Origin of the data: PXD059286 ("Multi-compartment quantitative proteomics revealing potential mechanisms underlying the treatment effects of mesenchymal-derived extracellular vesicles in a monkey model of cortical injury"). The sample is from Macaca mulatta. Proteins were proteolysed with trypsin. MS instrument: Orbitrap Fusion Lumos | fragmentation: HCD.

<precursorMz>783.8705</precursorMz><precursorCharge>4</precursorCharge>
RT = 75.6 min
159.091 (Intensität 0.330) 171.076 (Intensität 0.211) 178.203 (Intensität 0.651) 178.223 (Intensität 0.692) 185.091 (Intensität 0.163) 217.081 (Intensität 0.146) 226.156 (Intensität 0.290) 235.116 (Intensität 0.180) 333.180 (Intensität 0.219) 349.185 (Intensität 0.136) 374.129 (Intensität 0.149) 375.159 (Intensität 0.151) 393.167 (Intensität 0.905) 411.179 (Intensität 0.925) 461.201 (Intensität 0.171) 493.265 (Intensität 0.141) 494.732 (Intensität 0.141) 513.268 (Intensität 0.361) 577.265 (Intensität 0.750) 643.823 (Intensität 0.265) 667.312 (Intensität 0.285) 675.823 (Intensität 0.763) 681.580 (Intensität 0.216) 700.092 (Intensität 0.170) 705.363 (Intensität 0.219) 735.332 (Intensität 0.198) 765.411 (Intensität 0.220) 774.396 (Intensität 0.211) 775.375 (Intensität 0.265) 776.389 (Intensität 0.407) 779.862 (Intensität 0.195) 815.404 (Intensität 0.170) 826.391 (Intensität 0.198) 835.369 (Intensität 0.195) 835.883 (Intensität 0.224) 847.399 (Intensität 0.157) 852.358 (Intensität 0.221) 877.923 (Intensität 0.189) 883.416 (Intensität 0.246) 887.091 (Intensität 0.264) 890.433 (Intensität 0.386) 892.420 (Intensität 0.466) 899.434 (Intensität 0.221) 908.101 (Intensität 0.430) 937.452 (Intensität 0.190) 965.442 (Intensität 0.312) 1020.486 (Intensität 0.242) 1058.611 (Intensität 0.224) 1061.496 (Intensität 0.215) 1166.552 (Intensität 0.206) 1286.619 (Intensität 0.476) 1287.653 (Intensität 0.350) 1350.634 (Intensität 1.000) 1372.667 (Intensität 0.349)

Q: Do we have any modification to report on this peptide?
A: Yes, carbamidomethylation on C7, carbamidomethylation on C12 and oxidation on M24.

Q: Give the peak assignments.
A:
ion	m/z
y3 +GEK	333.180
y5 +PM[Oxidation]	577.265
y6 +K	705.363
y7 +A	776.389
y8 +N	890.433
y10 +FE	1166.552
y12 +PS	1350.634
y12++	675.823
y18++	1020.486
y24+++	908.101
b3 +WSH	411.179
b7	852.358
b8 +I	965.442
b12++	735.332
b14++ +LS	835.369
y5-CH4SO	513.268
y12-CH4SO++	643.823
y12-NH3++	667.312
b3-H2O	393.167
b15-NH3++	883.416
int. PS	185.091
int. TD	217.081
int. KP	226.156
int. PSFE	461.201
immonium W	159.091

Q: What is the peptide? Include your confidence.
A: WSHPPSC[Carbamidomethyl]IKTDC[Carbamidomethyl]LSLPSFENAKPM[Oxidation]GEK
Probability: 99%

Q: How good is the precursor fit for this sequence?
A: +0.5 ppm, based on a calculated m/z of 783.8701.

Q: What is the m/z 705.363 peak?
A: Assignment for m/z 705.363: y6, i.e. the last 6 residues (KPMGEK), charge 1+.

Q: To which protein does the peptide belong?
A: Complement factor H (CFH, H9H3P6), residues 978 to 1004 (other genes whose proteins hold it: 1).

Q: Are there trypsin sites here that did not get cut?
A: 1, C-terminal to K9.